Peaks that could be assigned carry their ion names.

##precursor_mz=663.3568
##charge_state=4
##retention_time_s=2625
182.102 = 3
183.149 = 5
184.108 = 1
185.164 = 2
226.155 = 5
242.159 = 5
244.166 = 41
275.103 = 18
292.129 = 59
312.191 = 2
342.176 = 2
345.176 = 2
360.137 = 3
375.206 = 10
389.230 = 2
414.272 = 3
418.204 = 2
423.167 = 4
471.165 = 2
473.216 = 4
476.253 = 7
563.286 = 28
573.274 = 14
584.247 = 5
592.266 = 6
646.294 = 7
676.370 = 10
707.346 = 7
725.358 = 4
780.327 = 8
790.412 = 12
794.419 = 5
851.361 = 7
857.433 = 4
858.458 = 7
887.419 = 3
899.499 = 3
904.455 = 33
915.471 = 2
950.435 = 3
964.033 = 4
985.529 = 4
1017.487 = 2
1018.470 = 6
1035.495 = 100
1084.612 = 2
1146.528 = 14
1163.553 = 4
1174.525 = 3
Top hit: no peptide assigned
Observed mass: 2649.398 Da
Some peaks fit a peptide that may have been co-isolated: YQMNNISTMPK (2+, m/z 663.81): y2 244.166, b2 292.129, y3 375.206, b3 423.167, y4 476.253, y5 563.286, y6 676.370, y7 790.412, y8 904.455, y9 1035.495, y10 1163.553

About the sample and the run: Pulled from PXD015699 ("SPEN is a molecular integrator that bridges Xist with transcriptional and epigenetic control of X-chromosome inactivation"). The specimen is from Mus musculus. Recorded for this sample: material: nuclear extract; extract: GFP-trap immunoprecipitate. The peptides come from proteins digested with trypsin. Precursors were fragmented using HCD; instrument: Q Exactive HF-X.